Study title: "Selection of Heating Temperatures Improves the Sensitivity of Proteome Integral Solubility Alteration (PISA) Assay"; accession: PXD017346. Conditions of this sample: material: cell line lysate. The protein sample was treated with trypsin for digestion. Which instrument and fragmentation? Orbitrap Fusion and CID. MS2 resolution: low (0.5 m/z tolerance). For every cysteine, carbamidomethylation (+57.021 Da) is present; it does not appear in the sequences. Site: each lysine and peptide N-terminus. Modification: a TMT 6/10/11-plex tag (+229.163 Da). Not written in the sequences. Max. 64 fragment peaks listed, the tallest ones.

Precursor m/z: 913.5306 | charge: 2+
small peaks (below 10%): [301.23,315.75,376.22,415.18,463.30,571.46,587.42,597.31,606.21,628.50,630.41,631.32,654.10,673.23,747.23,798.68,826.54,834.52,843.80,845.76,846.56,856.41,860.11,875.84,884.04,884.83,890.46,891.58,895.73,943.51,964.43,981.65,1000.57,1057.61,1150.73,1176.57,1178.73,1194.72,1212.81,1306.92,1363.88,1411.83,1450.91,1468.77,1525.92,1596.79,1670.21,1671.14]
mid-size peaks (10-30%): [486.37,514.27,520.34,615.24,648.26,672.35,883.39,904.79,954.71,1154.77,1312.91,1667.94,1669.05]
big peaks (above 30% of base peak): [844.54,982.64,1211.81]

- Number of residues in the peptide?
  Residues: 15.

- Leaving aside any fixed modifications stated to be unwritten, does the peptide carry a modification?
  The answer is no.

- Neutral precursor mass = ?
  Computed: 1825.047 Da. Method: (m/z − 1.00728) × 2.

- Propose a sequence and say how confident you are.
  1) ANVTGPGGVPVQGSK - 0.99

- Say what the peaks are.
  [(301.23, "b1"), (376.22, "y1"), (415.18, "b2"), (463.30, "y2"), (486.37, "a3"), (514.27, "b3"), (520.34, "y3"), (597.31, "b4-H2O"), (615.24, "b4"), (630.41, "y4-H2O"), (631.32, "y4-NH3"), (648.26, "y4"), (672.35, "b5"), (673.23, "b5 13C"), (826.54, "b7"), (844.54, "y6"), (883.39, "b8"), (904.79, "prec-H2O(2+)"), (943.51, "y7"), (982.64, "b9"), (1000.57, "y8"), (1057.61, "y9"), (1154.77, "y10"), (1178.73, "b11"), (1211.81, "y11"), (1212.81, "y11 13C"), (1306.92, "b12"), (1312.91, "y12"), (1363.88, "b13"), (1411.83, "y13"), (1450.91, "b14"), (1525.92, "y14")]

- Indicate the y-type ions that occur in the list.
  y1, y2, y3, y4, y6, y7, y8, y9, y10, y11, y12, y13 and y14.